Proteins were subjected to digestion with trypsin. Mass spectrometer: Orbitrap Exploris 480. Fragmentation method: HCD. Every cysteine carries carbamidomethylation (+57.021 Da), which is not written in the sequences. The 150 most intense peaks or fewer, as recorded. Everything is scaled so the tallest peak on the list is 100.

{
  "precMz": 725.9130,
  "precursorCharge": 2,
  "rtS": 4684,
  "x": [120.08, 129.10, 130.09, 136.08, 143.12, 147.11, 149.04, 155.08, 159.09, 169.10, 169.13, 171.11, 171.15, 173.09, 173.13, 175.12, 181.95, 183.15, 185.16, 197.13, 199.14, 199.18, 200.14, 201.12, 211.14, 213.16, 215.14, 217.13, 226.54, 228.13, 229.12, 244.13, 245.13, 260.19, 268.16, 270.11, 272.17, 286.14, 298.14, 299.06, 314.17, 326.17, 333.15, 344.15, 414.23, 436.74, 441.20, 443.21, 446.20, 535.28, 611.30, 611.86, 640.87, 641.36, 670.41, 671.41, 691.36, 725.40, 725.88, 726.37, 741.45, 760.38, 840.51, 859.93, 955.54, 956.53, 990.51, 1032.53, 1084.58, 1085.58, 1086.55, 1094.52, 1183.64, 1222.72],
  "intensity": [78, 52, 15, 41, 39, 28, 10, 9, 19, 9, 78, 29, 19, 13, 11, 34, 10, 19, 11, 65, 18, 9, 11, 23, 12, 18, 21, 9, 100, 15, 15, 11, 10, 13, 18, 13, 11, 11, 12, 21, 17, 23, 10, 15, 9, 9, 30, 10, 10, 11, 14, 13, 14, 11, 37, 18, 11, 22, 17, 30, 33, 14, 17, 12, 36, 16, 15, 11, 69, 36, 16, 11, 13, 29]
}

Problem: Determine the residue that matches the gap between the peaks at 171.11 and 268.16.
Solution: The separation is 97.05, consistent with proline (P) at residue mass 97.05.

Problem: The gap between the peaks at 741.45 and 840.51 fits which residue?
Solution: The separation is 99.06, consistent with valine (V) at residue mass 99.07.

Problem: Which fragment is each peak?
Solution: {"147.11": "y1 +K", "260.19": "y2 +L", "670.41": "y6", "741.45": "y7 +A", "840.51": "y8 +V", "955.54": "y9 +D", "1084.58": "y10 +E", "1183.64": "y11 +V", "640.87": "y12^2+ +P", "171.11": "b2 +GL", "268.16": "b3 +P", "611.30": "b6 +VED", "129.10": "y1-H2O", "130.09": "y1-NH3", "143.12": "a2", "314.17": "EAL internal", "326.17": "PVE internal", "441.20": "PVED internal", "443.21": "VEDV internal", "671.41": "y6 iso1", "956.53": "y9 iso1", "1085.58": "y10 iso1"}

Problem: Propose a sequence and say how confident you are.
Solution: GLPVEDVAPEALLK
Posterior probability: 99%

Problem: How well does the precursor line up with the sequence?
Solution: Expected m/z 725.9112; deviation +2.4 ppm.

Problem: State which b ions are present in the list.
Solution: b2, b3 and b6.